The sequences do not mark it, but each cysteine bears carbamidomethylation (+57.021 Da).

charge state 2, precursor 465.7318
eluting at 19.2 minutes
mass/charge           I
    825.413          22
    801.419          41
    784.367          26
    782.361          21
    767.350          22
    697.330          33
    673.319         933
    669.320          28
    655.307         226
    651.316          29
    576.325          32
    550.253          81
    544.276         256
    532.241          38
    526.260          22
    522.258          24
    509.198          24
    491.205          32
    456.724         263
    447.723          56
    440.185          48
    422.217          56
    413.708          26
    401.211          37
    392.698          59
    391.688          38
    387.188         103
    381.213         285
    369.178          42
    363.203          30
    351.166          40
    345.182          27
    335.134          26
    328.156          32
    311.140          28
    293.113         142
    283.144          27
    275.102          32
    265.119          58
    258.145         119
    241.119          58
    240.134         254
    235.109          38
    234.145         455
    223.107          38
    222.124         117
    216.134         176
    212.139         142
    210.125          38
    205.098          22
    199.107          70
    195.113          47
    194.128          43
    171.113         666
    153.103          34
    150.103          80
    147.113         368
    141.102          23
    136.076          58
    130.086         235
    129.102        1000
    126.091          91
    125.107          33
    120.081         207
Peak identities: y1 at 147.113, y2 at 234.145, y3 at 381.213, y4 at 544.276, y5 at 673.319, y6 at 801.419, y6++ at 401.211, b2 at 258.145, b3 at 387.188, b4 at 550.253, y1-H2O at 129.102, y1-NH3 at 130.086, y2-H2O at 216.134, y3-H2O at 363.203, y5-H2O at 655.307, y5-H2O++ at 328.156, y6-NH3++ at 392.698, b2-H2O at 240.134, b2-NH3 at 241.119, b3-H2O at 369.178, b4-H2O at 532.241, a4 at 522.258, precursor-H2O++ at 456.724, FS internal at 235.109, EY-CO internal at 265.119, EY-H2O internal at 275.102, YF-CO internal at 283.144, EY internal at 293.113, YF internal at 311.140, EYF internal at 440.185, imm. F at 120.081, imm. Y at 136.076
Peptide call: (+42.01)-SKEYFSK
Assignment confidence: good, 90%
Modified residues: acetylation on the N-terminus
Explained intensity: 74%
Cleavages seen: 6 of 6
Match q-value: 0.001
Neutral mass: 929.449 Da
Order not shown by the fragments: none

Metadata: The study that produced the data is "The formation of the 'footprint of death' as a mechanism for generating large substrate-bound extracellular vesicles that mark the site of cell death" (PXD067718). The origin of the sample is Homo sapiens. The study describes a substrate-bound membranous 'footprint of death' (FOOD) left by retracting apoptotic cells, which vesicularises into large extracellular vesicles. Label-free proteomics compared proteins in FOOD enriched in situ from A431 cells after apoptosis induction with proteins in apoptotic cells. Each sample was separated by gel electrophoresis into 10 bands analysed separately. Digestion enzyme: trypsin. Instrument: Orbitrap Eclipse, HCD.